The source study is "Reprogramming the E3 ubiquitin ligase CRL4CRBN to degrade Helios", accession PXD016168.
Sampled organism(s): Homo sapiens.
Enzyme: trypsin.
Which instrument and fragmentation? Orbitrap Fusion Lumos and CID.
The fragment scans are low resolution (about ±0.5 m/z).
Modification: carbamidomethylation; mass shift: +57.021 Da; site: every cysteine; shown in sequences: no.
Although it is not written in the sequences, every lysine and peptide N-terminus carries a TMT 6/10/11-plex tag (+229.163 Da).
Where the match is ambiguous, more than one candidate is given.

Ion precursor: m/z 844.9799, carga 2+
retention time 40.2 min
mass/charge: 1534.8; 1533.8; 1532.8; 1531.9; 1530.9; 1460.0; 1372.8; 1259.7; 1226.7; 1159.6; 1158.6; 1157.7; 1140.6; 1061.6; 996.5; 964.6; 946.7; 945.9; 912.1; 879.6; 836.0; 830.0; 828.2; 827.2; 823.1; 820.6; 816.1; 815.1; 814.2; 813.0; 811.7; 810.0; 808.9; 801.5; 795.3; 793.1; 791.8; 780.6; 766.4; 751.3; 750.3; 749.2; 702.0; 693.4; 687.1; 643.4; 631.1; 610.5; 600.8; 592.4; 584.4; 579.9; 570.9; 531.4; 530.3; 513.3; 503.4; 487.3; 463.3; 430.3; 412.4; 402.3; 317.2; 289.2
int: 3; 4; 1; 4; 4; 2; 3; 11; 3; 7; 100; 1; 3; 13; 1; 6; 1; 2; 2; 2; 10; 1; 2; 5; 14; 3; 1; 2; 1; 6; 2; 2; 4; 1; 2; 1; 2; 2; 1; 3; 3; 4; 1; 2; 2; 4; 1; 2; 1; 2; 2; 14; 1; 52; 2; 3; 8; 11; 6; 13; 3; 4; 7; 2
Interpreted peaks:
* 463.3 = y(2)
* 592.4 = y(3)
* 693.4 = y(4)
* 780.6 = y(5)
* 964.6 = y(7)
* 1061.6 = y(8)
* 1158.6 = y(9)
* 579.9 = y(9)(2+)
* 1259.7 = y(10)
* 1372.8 = y(11)
* 687.1 = y(11)(2+)
* 317.2 = b(1)
* 430.3 = b(2)
* 531.4 = b(3)
* 1226.7 = b(10)
* 1140.6 = y(9)-18
* 412.4 = b(2)-18
* 513.3 = b(3)-18
* 402.3 = a(2)
* 503.4 = a(3)
* 836.0 = prec-18(2+)
* 1159.6 = y(9) isotope
Putative peptide: SLTPPPSSTESK
Match confidence: 0.99
Modifications: only the fixed ones
Calculated mass: 1687.9398 Da
Precursor mass error: +3.2 ppm
Explained intensity: 70%
Source protein: Transcription factor 20 (TCF20, Q9UGU0)
Location: 1669-1680
Species: Homo sapiens
Neutral mass: 1687.945 Da
Order not fixed by the main ion series: P6-S7, S11-K12